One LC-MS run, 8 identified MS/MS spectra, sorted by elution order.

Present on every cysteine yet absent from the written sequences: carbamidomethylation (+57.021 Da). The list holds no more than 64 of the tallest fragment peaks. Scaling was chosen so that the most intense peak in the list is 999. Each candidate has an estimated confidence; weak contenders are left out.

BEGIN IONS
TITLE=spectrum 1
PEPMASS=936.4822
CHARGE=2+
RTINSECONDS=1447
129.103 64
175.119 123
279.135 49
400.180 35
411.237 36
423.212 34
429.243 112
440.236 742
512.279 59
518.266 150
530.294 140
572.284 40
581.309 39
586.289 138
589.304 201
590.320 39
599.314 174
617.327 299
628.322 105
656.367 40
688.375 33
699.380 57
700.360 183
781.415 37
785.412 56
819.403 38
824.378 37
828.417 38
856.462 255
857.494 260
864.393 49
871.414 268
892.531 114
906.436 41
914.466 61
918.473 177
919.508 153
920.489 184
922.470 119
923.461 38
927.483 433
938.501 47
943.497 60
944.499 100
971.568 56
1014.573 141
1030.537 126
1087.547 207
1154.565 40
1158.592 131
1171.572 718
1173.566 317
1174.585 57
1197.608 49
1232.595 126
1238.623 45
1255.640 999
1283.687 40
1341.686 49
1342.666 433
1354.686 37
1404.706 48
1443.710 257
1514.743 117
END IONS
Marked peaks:
ion	m/z
y1	175.119
y5	518.266
y6	589.304
y7	688.375
y9	856.462
y10	943.497
y11	1030.537
y12	1087.547
y13	1158.592
y14	1255.640
y14++	628.322
y15	1342.666
y16	1443.710
y17	1514.743
b5	429.243
b6	530.294
b7	617.327
b9	785.412
b16	1354.686
y6-NH3	572.284
y14-NH3	1238.623
y19-NH3++	828.417
b5-H2O	411.237
b6-H2O	512.279
b7-H2O	599.314
precursor-H2O++	927.483
int(PAGSS)	400.180
Shortlist:
#1 KAGTATSPAGSSPAVAGGTQR [high]
Molecular formula: C76H130N26O29
Precursor mass error: +0.1 ppm
Matched intensity: 50%

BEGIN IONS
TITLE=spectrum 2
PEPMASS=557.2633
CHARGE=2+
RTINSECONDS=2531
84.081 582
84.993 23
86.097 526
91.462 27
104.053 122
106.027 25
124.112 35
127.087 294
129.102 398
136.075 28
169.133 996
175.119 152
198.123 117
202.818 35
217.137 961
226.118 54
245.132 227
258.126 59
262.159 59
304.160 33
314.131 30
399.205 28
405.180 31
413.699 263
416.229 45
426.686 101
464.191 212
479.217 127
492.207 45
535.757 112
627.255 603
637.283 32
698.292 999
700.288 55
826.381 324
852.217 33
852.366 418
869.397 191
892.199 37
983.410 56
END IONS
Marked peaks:
ion	m/z
y1	175.119
y2	304.160
y3	464.191
y4	627.255
y4++	314.131
y5	698.292
y6	826.381
y6++	413.699
y7++	479.217
b3	416.229
y6-NH3++	405.180
b3-NH3	399.205
a1	129.102
immonium K-NH3	84.081
immonium L/I	86.097
immonium M	104.053
immonium Y	136.075
Shortlist:
#1 [Carbamyl]-LMKAYCER [high]
Molecular formula: C46H76N14O14S2
Precursor mass error: +1.2 ppm
Matched intensity: 53%

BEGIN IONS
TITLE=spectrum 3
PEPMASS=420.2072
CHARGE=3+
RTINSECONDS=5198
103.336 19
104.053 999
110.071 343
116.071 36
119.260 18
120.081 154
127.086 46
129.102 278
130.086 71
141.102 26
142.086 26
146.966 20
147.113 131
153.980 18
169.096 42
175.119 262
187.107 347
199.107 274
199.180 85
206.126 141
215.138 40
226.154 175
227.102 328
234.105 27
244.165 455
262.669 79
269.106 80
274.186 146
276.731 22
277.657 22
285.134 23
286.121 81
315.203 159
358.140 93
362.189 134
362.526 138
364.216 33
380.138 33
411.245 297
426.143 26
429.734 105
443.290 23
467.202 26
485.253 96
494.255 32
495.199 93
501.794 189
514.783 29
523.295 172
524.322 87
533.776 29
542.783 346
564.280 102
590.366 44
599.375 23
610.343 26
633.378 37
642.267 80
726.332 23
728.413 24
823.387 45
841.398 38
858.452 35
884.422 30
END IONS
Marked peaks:
ion	m/z
y1	147.113
y2	244.165
y3	315.203
y4	443.290
y5	590.366
y6++	364.216
y7	858.452
y7++	429.734
y8++	494.255
y9++	542.783
y9+++	362.189
y1-H2O	129.102
y1-NH3	130.086
y2-H2O	226.154
y8-H2O++	485.253
y9-H2O++	533.776
int(AP-CO)	141.102
int(AP)	169.096
int(PE-CO)	199.107
int(PE)	227.102
int(MH)	269.106
int(HF)	285.134
int(PEM)	358.140
int(PEMH)	495.199
int(PEMHF)	642.267
immonium M	104.053
immonium H	110.071
immonium F	120.081
y9+++ isotope	362.526
Shortlist:
#1 [Carbamyl]-MPEMHFKAPK [high]
Molecular formula: C56H87N15O14S2
Precursor mass error: -0.1 ppm
Matched intensity: 65%

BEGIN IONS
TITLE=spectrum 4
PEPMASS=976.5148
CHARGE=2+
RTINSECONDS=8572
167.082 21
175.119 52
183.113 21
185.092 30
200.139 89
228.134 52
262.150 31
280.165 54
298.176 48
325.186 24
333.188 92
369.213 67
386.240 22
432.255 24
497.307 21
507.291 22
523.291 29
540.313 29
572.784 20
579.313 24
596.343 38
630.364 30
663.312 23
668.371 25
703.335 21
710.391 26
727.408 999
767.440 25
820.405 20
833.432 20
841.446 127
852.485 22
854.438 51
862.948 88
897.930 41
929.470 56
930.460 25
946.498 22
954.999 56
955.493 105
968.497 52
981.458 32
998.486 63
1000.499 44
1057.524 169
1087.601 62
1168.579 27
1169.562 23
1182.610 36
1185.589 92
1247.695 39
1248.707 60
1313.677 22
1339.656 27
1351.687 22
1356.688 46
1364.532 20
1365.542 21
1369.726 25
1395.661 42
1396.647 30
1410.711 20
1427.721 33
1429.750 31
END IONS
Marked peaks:
ion	m/z
y1	175.119
y2	262.150
y3	333.188
y4	432.255
y6	630.364
y7	727.408
y9	929.470
y10	1000.499
y11	1057.524
y12	1185.589
y13	1356.688
y14	1427.721
y17++	862.948
b2	228.134
b3	325.186
b6	596.343
b7	767.440
y7-NH3	710.391
y13-NH3	1339.656
y14-NH3	1410.711
y17-NH3++	854.438
b5-H2O	507.291
b6-NH3	579.313
a2	200.139
int(PS-H2O)	167.082
int(PS)	185.092
int(LPS-H2O)	280.165
int(LPS)	298.176
int(PSLA)	369.213
int(PSLAK[Carbamyl])	540.313
int(PSLAK[Carbamyl]Q)	668.371
Shortlist:
#1 NLPSLAK[Carbamyl]QGASDPPTVASR [high]
Molecular formula: C82H138N26O29
Precursor mass error: +1.4 ppm
Matched intensity: 67%

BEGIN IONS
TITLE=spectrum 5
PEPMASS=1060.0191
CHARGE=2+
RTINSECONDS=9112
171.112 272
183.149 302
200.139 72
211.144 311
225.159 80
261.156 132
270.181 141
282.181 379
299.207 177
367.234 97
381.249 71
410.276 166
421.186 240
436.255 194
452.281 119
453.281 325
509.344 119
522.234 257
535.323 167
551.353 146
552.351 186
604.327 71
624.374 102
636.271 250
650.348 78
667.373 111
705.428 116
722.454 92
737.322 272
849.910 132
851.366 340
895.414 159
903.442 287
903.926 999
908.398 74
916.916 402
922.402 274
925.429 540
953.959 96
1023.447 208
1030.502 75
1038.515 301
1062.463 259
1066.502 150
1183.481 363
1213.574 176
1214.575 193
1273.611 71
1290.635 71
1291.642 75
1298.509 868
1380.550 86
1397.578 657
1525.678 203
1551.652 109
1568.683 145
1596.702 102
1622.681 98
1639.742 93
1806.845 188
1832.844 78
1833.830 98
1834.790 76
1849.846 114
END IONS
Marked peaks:
ion	m/z
y2	261.156
y3	421.186
y4	522.234
y5	636.271
y6	737.322
y7	851.366
y8	922.402
y9	1023.447
y10	1183.481
y11	1298.509
y12	1397.578
y13	1568.683
y16	1849.846
y16++	925.429
b2	171.112
b3	270.181
b4	367.234
b6	551.353
b7	722.454
y12-NH3	1380.550
y13-NH3	1551.652
y14-NH3	1622.681
y16-NH3++	916.916
b7-NH3	705.428
int(PL-CO)	183.149
int(PL)	211.144
int(PLA)	282.181
int(VPLA)	381.249
int(PLAK[Carbamyl])	453.281
int(PLAK[Carbamyl]V)	552.351
int(PLAK[Carbamyl]VD)	667.373
Shortlist:
#1 GIVPLAK[Carbamyl]VDCTANTNTCNK [high]
Molecular formula: C86H147N27O31S2
Precursor mass error: +1.8 ppm
Matched intensity: 60%

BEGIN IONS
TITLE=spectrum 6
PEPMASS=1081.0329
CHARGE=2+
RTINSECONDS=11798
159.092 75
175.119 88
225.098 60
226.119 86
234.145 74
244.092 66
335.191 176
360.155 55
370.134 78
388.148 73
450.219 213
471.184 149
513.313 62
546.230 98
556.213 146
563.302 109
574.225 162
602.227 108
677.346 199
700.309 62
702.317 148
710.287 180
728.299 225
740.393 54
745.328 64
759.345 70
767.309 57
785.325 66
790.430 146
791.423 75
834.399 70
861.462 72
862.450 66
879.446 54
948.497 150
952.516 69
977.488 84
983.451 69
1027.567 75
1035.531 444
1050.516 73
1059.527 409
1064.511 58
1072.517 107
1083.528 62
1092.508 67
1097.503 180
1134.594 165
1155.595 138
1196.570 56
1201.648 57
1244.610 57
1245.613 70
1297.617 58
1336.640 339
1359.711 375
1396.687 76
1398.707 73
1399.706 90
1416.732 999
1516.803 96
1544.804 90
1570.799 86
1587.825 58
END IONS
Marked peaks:
ion	m/z
y2	234.145
y3	335.191
y4	450.219
y5	563.302
y6	677.346
y7	790.430
y8	861.462
y9	948.497
y10	1035.531
y11	1134.594
y13	1359.711
y14	1416.732
y15	1587.825
b5	388.148
b6	574.225
b7	745.328
y14-NH3	1399.706
y15-NH3	1570.799
b5-H2O	370.134
b6-H2O	556.213
b7-NH3	728.299
b8-NH3	785.325
a6	546.230
precursor-NH3++	1072.517
int(PQ)	226.119
int(GGE)	244.092
immonium W	159.092
Shortlist:
#1 GSGGEWK[Carbamyl]GPQVSSALNLDTSK [high]
Molecular formula: C91H145N27O34
Precursor mass error: +3.0 ppm
Matched intensity: 56%

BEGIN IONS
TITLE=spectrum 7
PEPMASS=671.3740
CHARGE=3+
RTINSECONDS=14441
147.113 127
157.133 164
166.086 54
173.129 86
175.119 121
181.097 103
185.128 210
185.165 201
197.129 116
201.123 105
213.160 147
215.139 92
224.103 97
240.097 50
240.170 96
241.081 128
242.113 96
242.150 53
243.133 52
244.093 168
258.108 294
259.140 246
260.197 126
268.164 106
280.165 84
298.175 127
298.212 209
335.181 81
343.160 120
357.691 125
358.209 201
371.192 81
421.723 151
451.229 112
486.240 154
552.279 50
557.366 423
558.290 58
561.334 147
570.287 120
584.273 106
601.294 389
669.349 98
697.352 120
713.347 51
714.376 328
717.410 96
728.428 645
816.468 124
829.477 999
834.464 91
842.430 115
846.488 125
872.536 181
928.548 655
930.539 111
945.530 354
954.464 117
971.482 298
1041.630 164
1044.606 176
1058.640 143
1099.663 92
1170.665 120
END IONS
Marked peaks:
ion	m/z
y1	147.113
y2	260.197
y5	557.366
y7	728.428
y8	829.477
y9	928.548
y10	1041.630
y11	1170.665
b2	259.140
b3	358.209
b5	601.294
b6	714.376
b6++	357.691
b7	842.430
b7++	421.723
b8	971.482
b8++	486.240
b2-NH3	242.113
b5-NH3	584.273
b6-NH3	697.352
b8-NH3	954.464
int(VT-CO)	173.129
int(IV-CO)	185.165
int(VT)	201.123
int(IV)	213.160
int(EI-CO)	215.139
int(QE-H2O)	240.097
int(QI)	242.150
int(EI)	243.133
int(DQ)	244.093
int(QE)	258.108
int(PTV-H2O)	280.165
int(PTV)	298.175
int(VDQ)	343.160
int(IQE)	371.192
Shortlist:
#1 [Carbamyl]-SKVDQIQEIVTGNPTVIK [high]
Molecular formula: C87H150N24O30
Precursor mass error: +2.6 ppm
Matched intensity: 67%

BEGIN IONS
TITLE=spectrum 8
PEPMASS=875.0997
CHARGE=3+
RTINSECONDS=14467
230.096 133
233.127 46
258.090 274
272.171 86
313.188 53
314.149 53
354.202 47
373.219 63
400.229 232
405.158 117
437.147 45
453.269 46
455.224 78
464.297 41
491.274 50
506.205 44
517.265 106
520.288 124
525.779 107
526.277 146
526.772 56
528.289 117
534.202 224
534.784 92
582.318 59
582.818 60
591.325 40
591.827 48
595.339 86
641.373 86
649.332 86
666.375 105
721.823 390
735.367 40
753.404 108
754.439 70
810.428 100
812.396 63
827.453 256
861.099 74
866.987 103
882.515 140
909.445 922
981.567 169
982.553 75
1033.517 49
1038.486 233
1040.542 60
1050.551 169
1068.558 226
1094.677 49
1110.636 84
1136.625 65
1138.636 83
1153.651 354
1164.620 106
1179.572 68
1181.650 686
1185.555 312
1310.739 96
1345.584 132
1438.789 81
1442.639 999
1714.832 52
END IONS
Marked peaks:
ion	m/z
y2	272.171
y3	373.219
y4	520.288
y5	649.332
y6	812.396
y7	909.445
y7++	455.224
y8	1038.486
y9	1185.555
y10	1345.584
y11	1442.639
y11++	721.823
b4	464.297
b5	595.339
b6	666.375
b7	753.404
b8	810.428
b10	1068.558
b10++	534.784
b11	1181.650
b11++	591.325
b15	1714.832
b10-H2O	1050.551
b10-H2O++	525.779
b11-NH3	1164.620
b11-H2O++	582.318
b11-NH3++	582.818
a11	1153.651
int(PC-CO)	230.096
int(PC)	258.090
int(PCF)	405.158
int(CFE)	437.147
int(PCFE)	534.202
b11++ isotope	591.827
Shortlist:
#1 RPPLMASGK[Carbamyl]SLPCFEPYEFTPR [high]
Molecular formula: C118H179N31O33S2
Precursor mass error: +1.9 ppm
Matched intensity: 72%

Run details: This sample is of Homo sapiens origin. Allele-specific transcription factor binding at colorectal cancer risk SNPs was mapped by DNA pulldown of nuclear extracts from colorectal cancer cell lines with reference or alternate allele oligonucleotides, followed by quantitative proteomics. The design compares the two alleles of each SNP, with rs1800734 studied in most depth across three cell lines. The sample: strain: LoVo. Enzyme: trypsin. Tandem mass spectra were obtained by HCD.